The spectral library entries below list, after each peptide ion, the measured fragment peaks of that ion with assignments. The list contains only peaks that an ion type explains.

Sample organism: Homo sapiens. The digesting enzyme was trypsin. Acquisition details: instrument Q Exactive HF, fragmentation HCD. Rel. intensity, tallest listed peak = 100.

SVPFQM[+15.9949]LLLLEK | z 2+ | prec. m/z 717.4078
120.081 10 Imm-F
129.102 11 y1-H2O
130.086 11 y1-NH3
147.112 22 y1
159.112 70 a2
187.108 15 b2
217.133 54 internal PF-CO
245.127 31 internal PF
258.144 11 y2-H2O
276.154 14 y2
373.184 19 internal PFQ
389.240 23 y3
493.288 4 y8-H2O++
502.319 16 y4
520.220 10 internal PFQM[+15.9949]
575.829 6 y9++
615.842 4 y10-NH3++
624.355 100 y10++
728.491 5 y6
746.389 14 internal PFQM[+15.9949]LL
811.528 10 y7-CH4SO
875.526 20 y7
939.586 13 y8-CH4SO
986.557 6 y8-NH3
1003.587 26 y8
1150.644 16 y9
1183.700 17 y10-CH4SO
1247.713 15 y10
How sure: near certain

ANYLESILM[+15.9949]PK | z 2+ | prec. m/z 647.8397
129.102 7 y1-H2O
130.086 3 y1-NH3
136.076 2 Imm-Y
147.112 8 y1
244.165 2 y2
327.201 22 y3-CH4SO
373.187 7 y3-H2O
391.200 100 y3
440.289 6 y4-CH4SO
504.286 20 y4
591.279 7 b5
617.363 6 y5
678.307 2 b6
773.384 2 b7-H2O
791.386 2 b7
How sure: very likely

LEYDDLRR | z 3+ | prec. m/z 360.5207
84.045 5 Imm-E-H2O
86.097 100 Imm-L/I
88.040 2 Imm-D
102.055 9 Imm-E
112.087 6 Imm-R-NH3
136.076 29 Imm-Y
158.093 1 y1-NH3
175.119 21 y1
214.142 2 y3-NH3++
215.139 19 a2
222.656 53 y3++
243.133 5 b2
251.102 2 internal YD-CO
270.192 1 internal LR
279.098 2 internal YD
280.169 29 y4++
314.193 4 y2-NH3
337.681 7 y5++
394.123 1 internal YDD
410.703 2 y6-NH3++
419.214 50 y6++
427.275 4 y3-NH3
444.304 1 y3
474.730 18 y7-H2O++
483.735 39 y7++
542.307 5 y4-NH3
559.336 1 y4
657.330 10 y5-NH3
674.358 1 y5
How sure: near certain